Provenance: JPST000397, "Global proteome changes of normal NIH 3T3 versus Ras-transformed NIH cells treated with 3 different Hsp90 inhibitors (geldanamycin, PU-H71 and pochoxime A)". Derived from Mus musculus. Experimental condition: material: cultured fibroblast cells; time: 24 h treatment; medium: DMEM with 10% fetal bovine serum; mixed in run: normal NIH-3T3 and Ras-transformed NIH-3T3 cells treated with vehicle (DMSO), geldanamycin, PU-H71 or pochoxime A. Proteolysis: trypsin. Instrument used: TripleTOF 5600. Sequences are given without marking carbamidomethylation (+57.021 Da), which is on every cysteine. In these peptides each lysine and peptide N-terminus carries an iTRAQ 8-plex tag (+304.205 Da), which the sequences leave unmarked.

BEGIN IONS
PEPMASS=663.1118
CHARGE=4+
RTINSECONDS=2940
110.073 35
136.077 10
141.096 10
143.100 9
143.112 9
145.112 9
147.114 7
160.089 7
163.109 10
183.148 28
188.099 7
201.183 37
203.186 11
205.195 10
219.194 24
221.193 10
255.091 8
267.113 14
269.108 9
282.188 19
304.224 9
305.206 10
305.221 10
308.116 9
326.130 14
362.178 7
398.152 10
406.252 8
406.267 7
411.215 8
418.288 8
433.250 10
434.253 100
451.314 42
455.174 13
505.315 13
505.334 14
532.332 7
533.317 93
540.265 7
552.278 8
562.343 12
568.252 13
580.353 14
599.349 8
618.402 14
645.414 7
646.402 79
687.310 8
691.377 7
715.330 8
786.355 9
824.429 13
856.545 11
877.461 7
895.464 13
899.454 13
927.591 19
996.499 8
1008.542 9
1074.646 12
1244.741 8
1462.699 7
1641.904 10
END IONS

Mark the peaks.
y_1 +K (451.314), y_2 +E (580.353), y_4 +DE (824.429), y_5 +A (895.464), y_6 +I (1008.542), y_10 (1462.699), b_1 +E (434.253), b_2 +V (533.317), b_3 +L (646.402), b_5 +PL (856.545), b_6 +A (927.591), b_7 +F (1074.646), b_9 +LG (1244.741), b_12 +MHE (1641.904), y_2-H2O (562.343), y_3-H2O (691.377), y_5-H2O (877.461), a_1 (406.267), a_2 (505.334), a_3 (618.402), int PLAFLG (599.349), immonium H (110.073)

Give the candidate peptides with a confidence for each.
{"EVLPLAFLGMHEIADEEK": "very high, 99%"}

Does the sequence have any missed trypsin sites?
No site was missed.

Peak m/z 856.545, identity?
m/z 856.545, ion b_5, the first 5 residues (EVLPL), charge 1+.